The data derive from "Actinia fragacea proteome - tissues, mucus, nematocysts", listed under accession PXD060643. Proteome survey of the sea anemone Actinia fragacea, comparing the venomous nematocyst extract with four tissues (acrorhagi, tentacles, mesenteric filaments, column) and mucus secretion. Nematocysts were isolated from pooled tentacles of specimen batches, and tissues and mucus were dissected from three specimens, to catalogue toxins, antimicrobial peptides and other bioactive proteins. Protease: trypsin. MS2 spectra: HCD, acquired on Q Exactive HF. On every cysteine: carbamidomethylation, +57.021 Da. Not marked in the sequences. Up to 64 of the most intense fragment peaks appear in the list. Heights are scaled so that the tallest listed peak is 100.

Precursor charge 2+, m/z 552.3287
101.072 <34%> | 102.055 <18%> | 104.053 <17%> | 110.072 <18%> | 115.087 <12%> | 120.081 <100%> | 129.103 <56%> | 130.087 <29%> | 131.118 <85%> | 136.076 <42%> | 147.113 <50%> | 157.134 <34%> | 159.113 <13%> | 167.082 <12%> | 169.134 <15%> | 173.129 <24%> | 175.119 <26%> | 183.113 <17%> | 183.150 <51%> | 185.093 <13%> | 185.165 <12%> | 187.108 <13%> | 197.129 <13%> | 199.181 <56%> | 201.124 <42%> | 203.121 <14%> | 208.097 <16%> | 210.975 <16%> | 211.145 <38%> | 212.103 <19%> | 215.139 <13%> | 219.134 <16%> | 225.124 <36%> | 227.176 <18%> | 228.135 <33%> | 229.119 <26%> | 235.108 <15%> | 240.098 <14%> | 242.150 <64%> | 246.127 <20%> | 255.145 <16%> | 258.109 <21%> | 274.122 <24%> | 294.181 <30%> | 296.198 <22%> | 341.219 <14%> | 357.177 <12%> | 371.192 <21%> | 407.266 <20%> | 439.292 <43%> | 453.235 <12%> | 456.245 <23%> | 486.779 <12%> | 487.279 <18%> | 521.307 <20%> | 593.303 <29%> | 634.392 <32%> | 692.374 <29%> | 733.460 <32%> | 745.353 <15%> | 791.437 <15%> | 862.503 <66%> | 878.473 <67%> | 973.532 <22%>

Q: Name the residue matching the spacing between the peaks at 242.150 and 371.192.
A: The interval measures 129.042 and matches glutamate (E), residue mass 129.043.

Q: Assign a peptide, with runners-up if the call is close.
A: LQEVLNLFK - almost certain, 99%

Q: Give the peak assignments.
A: Imm-Q = 101.072 | Imm-E = 102.055 | Imm-F = 120.081 | y1-H2O = 129.103 | y1-NH3 = 130.087 | y1 = 147.113 | b2-NH3 = 225.124 | b2 = 242.150 | y2 = 294.181 | int LNL = 341.219 | int QEV = 357.177 | b3 = 371.192 | y3 = 407.266 | b4-NH3 = 453.235 | int EVLN = 456.245 | y8-H2O 2+ = 486.779 | y4 = 521.307 | y5 = 634.392 | y6 = 733.460 | y7 = 862.503 | y8-NH3 = 973.532